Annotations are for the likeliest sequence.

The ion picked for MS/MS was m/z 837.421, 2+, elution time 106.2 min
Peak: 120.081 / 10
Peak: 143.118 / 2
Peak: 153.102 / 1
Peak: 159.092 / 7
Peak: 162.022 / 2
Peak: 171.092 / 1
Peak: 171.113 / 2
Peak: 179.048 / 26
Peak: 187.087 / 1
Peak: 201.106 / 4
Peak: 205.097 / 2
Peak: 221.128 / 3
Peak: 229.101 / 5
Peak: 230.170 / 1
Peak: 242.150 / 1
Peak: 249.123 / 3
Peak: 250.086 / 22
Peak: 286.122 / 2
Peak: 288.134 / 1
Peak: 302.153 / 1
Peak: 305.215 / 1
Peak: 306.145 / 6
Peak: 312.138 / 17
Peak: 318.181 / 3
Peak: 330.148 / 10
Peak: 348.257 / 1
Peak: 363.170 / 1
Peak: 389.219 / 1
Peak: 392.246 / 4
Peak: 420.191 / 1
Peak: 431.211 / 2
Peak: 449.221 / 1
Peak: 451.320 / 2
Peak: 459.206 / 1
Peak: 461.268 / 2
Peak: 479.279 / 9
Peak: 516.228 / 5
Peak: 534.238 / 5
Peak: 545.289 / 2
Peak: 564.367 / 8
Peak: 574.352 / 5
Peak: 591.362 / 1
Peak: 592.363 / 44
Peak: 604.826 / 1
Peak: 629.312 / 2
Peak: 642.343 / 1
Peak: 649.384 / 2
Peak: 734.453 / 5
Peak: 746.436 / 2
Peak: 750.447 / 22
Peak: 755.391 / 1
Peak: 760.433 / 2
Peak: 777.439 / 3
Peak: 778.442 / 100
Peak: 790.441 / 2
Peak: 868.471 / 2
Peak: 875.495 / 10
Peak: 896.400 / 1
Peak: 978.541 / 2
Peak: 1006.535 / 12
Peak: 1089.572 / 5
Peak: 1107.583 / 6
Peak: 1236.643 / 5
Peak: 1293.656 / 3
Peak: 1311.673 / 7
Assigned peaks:
120.081 → immonium F
143.118 → int GL-CO
159.092 → immonium W
171.113 → int GL
179.048 → y1+
201.106 → int PM-CO
205.097 → int FG
221.128 → int TF-CO
229.101 → int PM
242.150 → int GLA
249.123 → int TF
250.086 → y2+
288.134 → int TFG-H2O
305.215 → cleaved tag
306.145 → int TFG
312.138 → int PMT-H2O
318.181 → int FGL
330.148 → int PMT
363.170 → y3+
389.219 → int FGLA
392.246 → b1+
420.191 → y4+
461.268 → b2-H2O+
479.279 → b2+
516.228 → int WPMT
534.238 → int PMTFG
564.367 → a3+
574.352 → b3-H2O+
592.363 → b3+
750.447 → a4+
760.433 → b4-H2O+
778.442 → b4+
875.495 → b5+
896.400 → y8+
978.541 → a6+
1006.535 → b6+
1089.572 → b7-H2O+
1107.583 → b7+
1236.643 → b8-H2O+
1293.656 → b9-H2O+
1311.673 → b9+
Call: (+304.21)-SSLWPMTFGLAC(+57.02) 99%
Modified residues: a TMTpro tag on the N-terminus and carbamidomethylation on C12
Theoretical neutral mass: 1672.8278 Da
Intensity explained: 90%
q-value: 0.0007
Species: Rattus norvegicus
Measured neutral mass: 1672.827 Da
Cleavage: one end was not made by the enzyme

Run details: Sample from Rattus norvegicus. Enzyme: trypsin. The mass spectrometer used for acquisition was Q Exactive HF.